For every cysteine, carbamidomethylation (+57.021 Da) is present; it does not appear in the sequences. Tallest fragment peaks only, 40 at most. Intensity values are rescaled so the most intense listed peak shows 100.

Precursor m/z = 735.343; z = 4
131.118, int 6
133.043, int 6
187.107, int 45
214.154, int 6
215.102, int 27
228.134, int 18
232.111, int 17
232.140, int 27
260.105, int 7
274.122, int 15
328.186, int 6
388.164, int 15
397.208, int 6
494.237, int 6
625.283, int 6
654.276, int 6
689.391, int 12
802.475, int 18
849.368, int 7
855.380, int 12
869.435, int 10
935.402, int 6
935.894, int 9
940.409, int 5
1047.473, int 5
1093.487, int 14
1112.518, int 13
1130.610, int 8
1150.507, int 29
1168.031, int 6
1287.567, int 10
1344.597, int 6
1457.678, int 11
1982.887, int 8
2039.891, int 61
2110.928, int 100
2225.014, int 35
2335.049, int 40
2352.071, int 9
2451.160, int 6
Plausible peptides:
1. DVLCVQIAGLCHDLGHGPFSHMFDGR (99%)
Calculated monoisotopic mass: 2937.3473 Da; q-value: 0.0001; Order taken from the database: D1-V2, H12-D13, P18-F19, S20-H21, F23-D24, G25-R26
Peak assignments:
m/z 232.14: y2+
m/z 494.24: y4+
m/z 625.28: y5+
m/z 849.37: y7+
m/z 1093.49: y9+
m/z 1150.51: y10+
m/z 1287.57: y11+
m/z 1344.60: y12+
m/z 1457.68: y13+
m/z 855.38: y15++
m/z 935.40: y16++
m/z 1982.89: y17+
m/z 2039.89: y18+
m/z 2110.93: y19+
m/z 1112.52: y20++
m/z 2352.07: y21+
m/z 2451.16: y22+
m/z 215.10: b2+
m/z 328.19: b3+
m/z 2335.05: y21-NH3+
m/z 1168.03: y21-NH3++
m/z 187.11: a2+
m/z 228.13: internal VQ
m/z 232.11: internal CV-CO
m/z 260.11: internal CV
m/z 274.12: internal LC
m/z 388.16: internal CVQ
m/z 133.04: imm C(cam)

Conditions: Proteins were cut into peptides with trypsin. The measurements were made on Orbitrap Fusion Lumos.